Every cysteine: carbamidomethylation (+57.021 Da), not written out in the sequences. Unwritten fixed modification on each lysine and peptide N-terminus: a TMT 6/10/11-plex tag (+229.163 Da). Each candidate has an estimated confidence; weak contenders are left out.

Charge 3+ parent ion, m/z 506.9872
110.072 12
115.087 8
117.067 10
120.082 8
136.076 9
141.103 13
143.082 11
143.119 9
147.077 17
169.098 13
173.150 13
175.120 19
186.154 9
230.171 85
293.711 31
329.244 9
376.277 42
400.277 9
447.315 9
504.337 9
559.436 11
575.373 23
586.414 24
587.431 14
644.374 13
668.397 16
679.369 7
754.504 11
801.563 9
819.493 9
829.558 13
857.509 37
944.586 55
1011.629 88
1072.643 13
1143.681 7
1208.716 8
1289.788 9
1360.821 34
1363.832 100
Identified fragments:
mz,ion
376.28,y_1
447.32,y_2
504.34,y_3
575.37,y_4
587.43,b_1
829.56,b_3
944.59,b_4
1072.64,b_6
1143.68,b_7
559.44,a_1
801.56,a_3
230.17,intact tag
Ranked matches:
- KLEDAGAK (almost certain, 99%)
Calculated mass: 1517.9386 Da | Intensity explained: 34% | Protein match: Large ribosomal subunit protein bL12 (rplL, Q0K605) | Residues: 113-120 | Taxon: Cupriavidus necator | Observed mass: 1517.940 Da | Order taken from the database: L2-E3

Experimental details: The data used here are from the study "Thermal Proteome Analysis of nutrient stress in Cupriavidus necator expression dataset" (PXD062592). Sample species: Cupriavidus necator H16. Conditions of this sample: strain: H16; material: cells. enzyme=trypsin. The experiment used Q Exactive as its mass spectrometer. Note that fragments of known charge are reported as if singly charged.